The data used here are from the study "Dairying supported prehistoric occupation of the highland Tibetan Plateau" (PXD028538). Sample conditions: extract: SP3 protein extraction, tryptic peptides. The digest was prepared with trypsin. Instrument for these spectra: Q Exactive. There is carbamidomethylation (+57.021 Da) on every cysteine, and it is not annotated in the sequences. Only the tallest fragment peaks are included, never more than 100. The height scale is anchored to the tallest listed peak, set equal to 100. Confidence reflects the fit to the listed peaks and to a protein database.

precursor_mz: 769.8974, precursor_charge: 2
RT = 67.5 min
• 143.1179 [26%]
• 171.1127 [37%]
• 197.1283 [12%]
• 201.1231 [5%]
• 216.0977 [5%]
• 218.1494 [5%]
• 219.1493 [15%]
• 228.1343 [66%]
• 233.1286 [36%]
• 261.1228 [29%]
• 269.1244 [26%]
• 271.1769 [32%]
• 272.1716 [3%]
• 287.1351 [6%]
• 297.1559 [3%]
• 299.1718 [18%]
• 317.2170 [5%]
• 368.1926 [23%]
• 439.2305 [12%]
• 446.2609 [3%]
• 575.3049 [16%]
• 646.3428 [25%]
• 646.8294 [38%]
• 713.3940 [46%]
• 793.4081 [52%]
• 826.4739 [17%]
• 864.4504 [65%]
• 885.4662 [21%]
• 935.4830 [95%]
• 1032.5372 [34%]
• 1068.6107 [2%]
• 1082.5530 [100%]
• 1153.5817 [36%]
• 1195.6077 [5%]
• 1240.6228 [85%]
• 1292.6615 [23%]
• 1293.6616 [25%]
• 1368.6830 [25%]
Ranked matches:
#1 VAGASAFAAFAQ(deam)EVAK (prob. 98%)
PTMs: deamidation on Q12; Formula: C70H107N17O22; Theoretical neutral mass: 1537.7777 Da; Error: +1.7 ppm; Share of listed intensity explained: 69%; Cleavages seen: 13 of 15; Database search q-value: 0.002; Neutral mass: 1537.780 Da
Ion assignments:
1082.5530: y10
935.4830: y9
1240.6228: y12
228.1343: b3
864.4504: y8
793.4081: y7
171.1127: b2
1153.5817: y11
271.1769: a4
143.1179: a2
646.3428: y6
1368.6830: y14
368.1926: b5-H2O
299.1718: b4
575.3049: y5
439.2305: b6-H2O
287.1351: internal AGAS
218.1494: y2
317.2170: y3
201.1231: y2-NH3
216.0977: internal GAS
446.2609: y4